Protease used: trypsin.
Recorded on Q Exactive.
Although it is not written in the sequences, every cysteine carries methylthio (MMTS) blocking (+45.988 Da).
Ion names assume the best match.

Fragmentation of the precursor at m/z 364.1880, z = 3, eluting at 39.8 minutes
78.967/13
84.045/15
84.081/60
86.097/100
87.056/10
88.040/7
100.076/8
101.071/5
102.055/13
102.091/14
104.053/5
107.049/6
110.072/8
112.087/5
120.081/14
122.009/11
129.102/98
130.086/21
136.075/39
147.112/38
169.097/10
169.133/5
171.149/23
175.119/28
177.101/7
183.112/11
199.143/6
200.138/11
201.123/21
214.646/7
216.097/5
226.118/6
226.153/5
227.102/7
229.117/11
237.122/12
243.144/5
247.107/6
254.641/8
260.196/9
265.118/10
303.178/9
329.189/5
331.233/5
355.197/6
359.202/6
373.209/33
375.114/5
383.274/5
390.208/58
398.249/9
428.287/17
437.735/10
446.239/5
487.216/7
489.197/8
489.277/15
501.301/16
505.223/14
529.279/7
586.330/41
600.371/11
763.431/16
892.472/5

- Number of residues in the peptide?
  It contains 9 residues.

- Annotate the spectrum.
  84.045 is imm. Q-NH3 | 84.081 is imm. K-NH3 | 86.097 is imm. L/I | 87.056 is imm. N | 101.071 is imm. Q | 112.087 is imm. R-NH3 | 122.009 is a(1) | 175.119 is y(1) | 303.178 is y(2) | 375.114 is b(3)-NH3 | 390.208 is y(3) | 487.216 is b(4)-H2O | 489.277 is y(4) | 505.223 is b(4) | 586.330 is y(5)

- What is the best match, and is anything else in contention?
  CNKIPVSQR
P(correct): 99%
Probably co-isolated: VVEYVKPEK (3+, m/z 364.21): 147.112 is y(1) | 199.143 is b(2) | 373.209 is y(3) | 501.301 is y(4) | 600.371 is y(5) | 763.431 is y(6) | 892.472 is y(7)